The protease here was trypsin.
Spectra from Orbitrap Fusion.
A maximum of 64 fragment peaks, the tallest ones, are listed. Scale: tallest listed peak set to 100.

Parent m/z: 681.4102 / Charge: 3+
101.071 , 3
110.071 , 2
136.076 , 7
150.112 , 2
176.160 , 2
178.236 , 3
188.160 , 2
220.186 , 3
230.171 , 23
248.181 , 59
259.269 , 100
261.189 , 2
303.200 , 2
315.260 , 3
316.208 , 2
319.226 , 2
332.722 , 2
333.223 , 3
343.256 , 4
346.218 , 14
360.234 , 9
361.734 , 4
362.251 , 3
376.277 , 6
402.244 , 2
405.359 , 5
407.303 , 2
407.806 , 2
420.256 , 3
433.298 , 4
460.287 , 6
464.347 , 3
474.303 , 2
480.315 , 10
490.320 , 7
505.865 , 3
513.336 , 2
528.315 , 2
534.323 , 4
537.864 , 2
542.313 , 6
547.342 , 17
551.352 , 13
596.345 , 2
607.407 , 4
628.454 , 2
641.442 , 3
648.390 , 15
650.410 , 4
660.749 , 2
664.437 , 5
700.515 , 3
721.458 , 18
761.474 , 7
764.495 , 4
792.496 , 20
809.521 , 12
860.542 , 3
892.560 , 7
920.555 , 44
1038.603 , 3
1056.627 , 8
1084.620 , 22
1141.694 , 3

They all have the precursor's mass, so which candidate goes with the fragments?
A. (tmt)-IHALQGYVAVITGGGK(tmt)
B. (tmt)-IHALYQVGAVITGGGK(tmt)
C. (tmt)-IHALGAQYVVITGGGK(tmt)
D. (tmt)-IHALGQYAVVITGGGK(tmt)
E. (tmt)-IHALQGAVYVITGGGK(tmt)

Answer: C
Per candidate, the matched b and y ions number 13 for A, 12 for B, 16 for C, 14 for D and 14 for E.

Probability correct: 99%
Peak assignments: imm Q 101.071, imm H 110.071, imm Y 136.076, intact tag 230.171, a1 315.260, b4^2 332.722, b1 343.256, y1 376.277, y2 433.298, b2 480.315, y3 490.320, b8^2 542.313, y4 547.342, b3 551.352, y5 648.390, b4 664.437, b5 721.458, y6 761.474, a6 764.495, b6 792.496, y7 860.542, a7 892.560, b7 920.555